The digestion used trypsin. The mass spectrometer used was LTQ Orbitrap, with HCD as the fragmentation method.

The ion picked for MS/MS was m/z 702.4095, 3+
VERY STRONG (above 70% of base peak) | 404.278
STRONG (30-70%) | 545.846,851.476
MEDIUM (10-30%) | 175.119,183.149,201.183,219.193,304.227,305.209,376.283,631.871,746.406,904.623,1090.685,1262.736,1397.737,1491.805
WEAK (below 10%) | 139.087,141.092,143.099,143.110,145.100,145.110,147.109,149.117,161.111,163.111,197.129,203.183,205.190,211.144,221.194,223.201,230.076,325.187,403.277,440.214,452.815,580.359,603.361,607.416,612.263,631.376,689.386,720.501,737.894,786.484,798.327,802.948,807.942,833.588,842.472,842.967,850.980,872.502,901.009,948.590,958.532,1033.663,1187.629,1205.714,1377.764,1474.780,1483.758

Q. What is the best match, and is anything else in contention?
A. [+304.2054]-VPINDGN[+0.9840]GEAILK[+304.2054]R
Confidence in the match: 99%

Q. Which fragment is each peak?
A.
y1 175.119
internal-PI-28 183.149
internal-PI 211.144
internal-ND 230.076
intact tag 305.209
internal-PIN 325.187
a1 376.283
b1 404.278
internal-PIND 440.214
y5(2+) 452.815
y7(2+) 545.846
y8(2+) 603.361
y2 607.416
internal-PINDGN[+0.9840] 612.263
y9(2+) 631.871
y10(2+) 689.386
y3 720.501
y11-17(2+) 737.894
y11(2+) 746.406
y12(2+) 802.948
y4 833.588
y13-18(2+) 842.472
y13-17(2+) 842.967
y13(2+) 851.476
y5 904.623
y6 1033.663
y7 1090.685
y8 1205.714
y9 1262.736
y10 1377.764
y11-17 1474.780
y11 1491.805

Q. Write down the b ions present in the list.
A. b1.

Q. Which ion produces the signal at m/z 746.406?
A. Peak m/z 746.406 -> y11(2+): the last 11 residues (NDGNGEAILKR), charge 2+.

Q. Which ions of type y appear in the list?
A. y1, y2, y3, y4, y5, y6, y7, y8, y9, y10, y11, y12 and y13.

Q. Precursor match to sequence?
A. The m/z calculates to 702.4107, so the error is -1.7 ppm.